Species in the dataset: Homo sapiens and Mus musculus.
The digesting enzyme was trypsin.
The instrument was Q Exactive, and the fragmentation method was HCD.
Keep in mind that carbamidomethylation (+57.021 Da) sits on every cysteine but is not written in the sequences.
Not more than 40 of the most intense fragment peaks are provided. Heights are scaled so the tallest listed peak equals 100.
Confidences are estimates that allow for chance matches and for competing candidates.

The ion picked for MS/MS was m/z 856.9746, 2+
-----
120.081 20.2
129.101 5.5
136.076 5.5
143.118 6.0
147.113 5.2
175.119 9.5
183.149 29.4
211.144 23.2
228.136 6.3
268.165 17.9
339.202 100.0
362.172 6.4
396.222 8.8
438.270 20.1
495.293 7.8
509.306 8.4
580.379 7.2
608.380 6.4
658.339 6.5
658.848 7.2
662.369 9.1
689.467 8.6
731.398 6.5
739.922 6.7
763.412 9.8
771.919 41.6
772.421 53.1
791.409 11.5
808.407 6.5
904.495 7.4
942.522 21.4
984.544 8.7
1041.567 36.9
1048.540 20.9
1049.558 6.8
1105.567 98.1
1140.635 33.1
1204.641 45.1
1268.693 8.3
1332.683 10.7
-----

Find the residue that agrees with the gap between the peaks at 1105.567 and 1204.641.
For a gap of 99.074, the match is valine (V), with residue mass 99.068.

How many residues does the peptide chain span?
Number of residues: 16.

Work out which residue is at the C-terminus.
Arginine, symbol R.

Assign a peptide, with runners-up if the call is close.
GLPLQVGGSIENLLM[+15.9949]R 99%

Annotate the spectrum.
143.12 is a2, 175.12 is y1, 183.15 is internal-LP-CO, 211.14 is internal-LP, 228.14 is internal-QV, 268.17 is b3, 339.20 is internal-PLQ, 438.27 is internal-PLQV, 495.29 is internal-PLQVG, 509.31 is b5, 580.38 is a6, 608.38 is b6, 658.34 is y12-NH3^2+, 662.37 is y5, 739.92 is y14-CH4SO^2+, 763.41 is y14-NH3^2+, 771.92 is y14^2+, 772.42 is y14^2+ isotope, 791.41 is y6, 904.50 is y7, 984.54 is y9-CH4SO, 1041.57 is y10-CH4SO, 1048.54 is y9, 1105.57 is y10, 1140.64 is y11-CH4SO, 1204.64 is y11, 1268.69 is y12-CH4SO, 1332.68 is y12

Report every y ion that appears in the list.
y1, y5, y6, y7, y9, y10, y11, y12 and y14.

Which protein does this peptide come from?
Isoform 12 of Sorbin and SH3 domain-containing protein 1 (SORBS1, Q9BX66-12, Homo sapiens), residues 570 to 585.

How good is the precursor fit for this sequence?
From the calculated m/z, 856.9718, an error of +3.2 ppm follows.